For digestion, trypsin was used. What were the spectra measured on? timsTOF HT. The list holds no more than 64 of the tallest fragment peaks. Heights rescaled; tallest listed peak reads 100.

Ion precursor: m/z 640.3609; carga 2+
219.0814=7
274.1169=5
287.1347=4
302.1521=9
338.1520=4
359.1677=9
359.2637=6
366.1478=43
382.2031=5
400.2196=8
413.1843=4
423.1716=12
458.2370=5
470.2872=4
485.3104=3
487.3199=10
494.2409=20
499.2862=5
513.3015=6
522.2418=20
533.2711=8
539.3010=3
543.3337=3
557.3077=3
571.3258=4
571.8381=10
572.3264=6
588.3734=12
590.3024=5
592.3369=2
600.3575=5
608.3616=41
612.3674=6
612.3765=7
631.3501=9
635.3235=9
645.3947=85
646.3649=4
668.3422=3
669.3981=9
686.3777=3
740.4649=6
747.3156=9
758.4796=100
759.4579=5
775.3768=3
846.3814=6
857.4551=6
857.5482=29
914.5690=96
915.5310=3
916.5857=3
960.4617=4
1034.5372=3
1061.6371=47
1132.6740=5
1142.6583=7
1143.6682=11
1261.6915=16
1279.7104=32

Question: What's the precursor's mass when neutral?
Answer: Take the m/z, subtract 1.00728, multiply what remains by 2, and you get 1278.707 Da.

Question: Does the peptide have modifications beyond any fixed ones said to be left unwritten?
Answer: Yes. What should be reported: oxidation on M1.

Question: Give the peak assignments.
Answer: y3 = 359.2637, y4 = 487.3199, y5 = 588.3734, y6 = 645.3947, y7 = 758.4796, y8 = 857.5482, y9 = 914.5690, y10 = 1061.6371, y11 = 1132.6740, b2 = 219.0814, b3 = 366.1478, b4 = 423.1716, b5 = 522.2418, b6 = 635.3235, b10 = 1034.5372, y7-H2O = 740.4649, b3-CH4SO = 302.1521, b6-CH4SO = 571.3258, b8-H2O = 775.3768, b9-CH4SO = 857.4551, a3 = 338.1520, a5 = 494.2409, parent-CH4SO^2 = 608.3616, parent-H2O^2 = 631.3501, parent = 1279.7104, int(GTQ) = 287.1347, int(IGTQ) = 400.2196

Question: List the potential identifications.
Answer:
1) M(+15.99)AFGVIGTQIVK (prob. 0.99)

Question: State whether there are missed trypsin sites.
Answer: No missed sites.